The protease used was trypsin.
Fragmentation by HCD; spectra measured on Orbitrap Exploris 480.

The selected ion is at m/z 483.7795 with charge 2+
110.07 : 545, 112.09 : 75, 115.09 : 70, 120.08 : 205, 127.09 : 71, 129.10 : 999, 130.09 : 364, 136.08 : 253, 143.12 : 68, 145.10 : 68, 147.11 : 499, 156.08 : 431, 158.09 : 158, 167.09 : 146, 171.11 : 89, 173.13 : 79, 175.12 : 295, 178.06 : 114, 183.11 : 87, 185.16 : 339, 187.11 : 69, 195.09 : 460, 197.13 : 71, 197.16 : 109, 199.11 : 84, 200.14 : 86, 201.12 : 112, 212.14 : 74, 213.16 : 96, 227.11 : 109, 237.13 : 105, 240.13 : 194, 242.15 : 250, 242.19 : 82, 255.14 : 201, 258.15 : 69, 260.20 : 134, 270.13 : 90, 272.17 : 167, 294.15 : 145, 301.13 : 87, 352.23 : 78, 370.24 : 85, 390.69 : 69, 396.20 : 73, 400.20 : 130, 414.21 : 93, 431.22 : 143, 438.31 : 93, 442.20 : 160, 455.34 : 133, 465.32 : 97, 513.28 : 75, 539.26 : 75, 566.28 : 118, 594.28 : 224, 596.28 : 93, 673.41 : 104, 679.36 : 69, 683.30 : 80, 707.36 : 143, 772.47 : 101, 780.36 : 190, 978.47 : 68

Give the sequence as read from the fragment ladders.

The uncharged mass of the precursor at m/z 483.7795 (2+) is 965.544 Da.

From a start of water plus a proton (19.018), the y ions read from the C-terminal end:
y1 147.11: +128.09 = K
y2 260.20: +113.09 = L/I
y 673.41: +413.21 = residues left unassigned
y 772.47: +99.06 = V
How far from the last y ion to MH+? 194.08 = a gap consistent with G + H

b-ion series, N-terminus onward, starting at 1.007 (a proton):
b2 195.09: +194.08 = a gap consistent with G + H
b3 294.15: +99.06 = V
b4 431.22: +137.07 = H
b5 594.28: +163.06 = Y
b6 707.36: +113.08 = L/I
Beyond the last b ion, up to the whole peptide (MH+, less water): 241.18 = a gap consistent with K + L/I

From these steps alone: [194.08]VHYLLK. I and L are not distinguished.

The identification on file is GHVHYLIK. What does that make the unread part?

194.08: GH, 194.080 by calculation
Total: 965.545 Da calculated, 965.544 Da from the precursor.

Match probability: 99%
Ions assigned: imm(H) (110.07) | y1-H2O (129.10) | y1-NH3 (130.09) | imm(Y) (136.08) | y1 (147.11) | a2 (167.09) | b2 (195.09) | y2-H2O (242.19) | y2 (260.20) | b3 (294.15) | VHY internal (400.20) | HYL internal (414.21) | b4 (431.22) | VHYL internal (513.28) | a5 (566.28) | b5 (594.28) | y5 (673.41) | a6 (679.36) | b6 (707.36) | y6 (772.47)